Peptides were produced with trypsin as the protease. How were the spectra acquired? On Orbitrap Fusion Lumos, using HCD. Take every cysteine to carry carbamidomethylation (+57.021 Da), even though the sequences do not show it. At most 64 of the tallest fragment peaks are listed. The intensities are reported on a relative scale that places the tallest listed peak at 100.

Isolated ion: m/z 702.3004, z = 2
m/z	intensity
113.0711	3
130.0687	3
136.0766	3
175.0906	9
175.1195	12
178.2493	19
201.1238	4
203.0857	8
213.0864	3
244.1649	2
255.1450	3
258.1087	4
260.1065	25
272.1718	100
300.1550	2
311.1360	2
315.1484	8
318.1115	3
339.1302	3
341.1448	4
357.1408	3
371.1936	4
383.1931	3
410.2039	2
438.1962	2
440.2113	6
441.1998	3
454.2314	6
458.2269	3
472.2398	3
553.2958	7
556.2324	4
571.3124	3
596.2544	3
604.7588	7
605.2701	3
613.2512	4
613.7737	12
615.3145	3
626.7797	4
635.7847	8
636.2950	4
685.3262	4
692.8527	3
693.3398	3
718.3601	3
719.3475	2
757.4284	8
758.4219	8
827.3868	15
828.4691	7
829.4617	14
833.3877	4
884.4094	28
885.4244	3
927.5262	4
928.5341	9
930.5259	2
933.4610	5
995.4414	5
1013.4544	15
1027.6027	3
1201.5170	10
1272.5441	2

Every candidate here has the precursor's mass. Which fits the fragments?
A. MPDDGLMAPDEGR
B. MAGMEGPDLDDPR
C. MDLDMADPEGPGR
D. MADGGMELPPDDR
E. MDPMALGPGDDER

MAGMEGPDLDDPR, candidate B. Matched b and y ion counts: 2 for A, 10 for B, 2 for C, 5 for D and 2 for E.

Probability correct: 99%
Fragment matches:
a2 175.09
y1 175.12
b2 203.09
int. PD 213.09
y2-NH3 255.15
b3 260.11
y2 272.17
int. GME 318.11
int. GPDL 383.19
int. PDLD 441.20
y5 615.31
y7 827.39
y8 884.41
y9-H2O 995.44
y9 1013.45
y11 1201.52
y12 1272.54